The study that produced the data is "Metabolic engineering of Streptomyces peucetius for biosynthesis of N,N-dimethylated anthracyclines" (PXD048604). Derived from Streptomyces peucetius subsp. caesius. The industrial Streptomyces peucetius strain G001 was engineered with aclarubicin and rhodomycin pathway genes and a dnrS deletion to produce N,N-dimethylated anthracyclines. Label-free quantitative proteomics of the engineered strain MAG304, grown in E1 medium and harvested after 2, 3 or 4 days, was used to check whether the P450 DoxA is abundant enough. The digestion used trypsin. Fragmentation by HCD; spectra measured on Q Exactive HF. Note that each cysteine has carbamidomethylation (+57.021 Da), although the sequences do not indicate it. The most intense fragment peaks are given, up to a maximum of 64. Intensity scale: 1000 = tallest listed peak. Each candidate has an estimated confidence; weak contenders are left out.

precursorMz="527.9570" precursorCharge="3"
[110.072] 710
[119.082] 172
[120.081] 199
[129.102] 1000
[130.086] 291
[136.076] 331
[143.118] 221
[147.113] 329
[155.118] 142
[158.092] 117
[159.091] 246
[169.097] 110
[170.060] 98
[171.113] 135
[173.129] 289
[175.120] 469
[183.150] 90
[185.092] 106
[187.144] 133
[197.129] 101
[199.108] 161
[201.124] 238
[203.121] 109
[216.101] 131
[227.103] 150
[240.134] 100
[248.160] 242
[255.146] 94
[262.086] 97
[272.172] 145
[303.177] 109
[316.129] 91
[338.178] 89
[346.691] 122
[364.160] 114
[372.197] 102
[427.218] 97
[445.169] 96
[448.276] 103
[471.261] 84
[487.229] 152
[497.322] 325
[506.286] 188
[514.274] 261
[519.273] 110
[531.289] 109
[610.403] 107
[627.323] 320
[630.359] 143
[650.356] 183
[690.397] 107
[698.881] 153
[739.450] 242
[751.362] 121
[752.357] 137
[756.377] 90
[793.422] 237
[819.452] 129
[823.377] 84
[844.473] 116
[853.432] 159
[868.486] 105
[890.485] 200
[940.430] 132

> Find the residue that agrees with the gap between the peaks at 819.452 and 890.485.
For a gap of 71.033, the match is alanine (A), with residue mass 71.037.

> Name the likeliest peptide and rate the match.
KSLPEHAEIESLTK [high, 99%]

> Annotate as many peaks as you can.
147.113,y1
248.160,y2
448.276,y4
819.452,y7
890.485,y8
514.274,y9(2+)
627.323,y11(2+)
346.691,b6(2+)
129.102,y1-18
130.086,y1-17
199.108,b2-17
338.178,b6-17(2+)
364.160,int. PEH
427.218,int. SLPE
110.072,imm H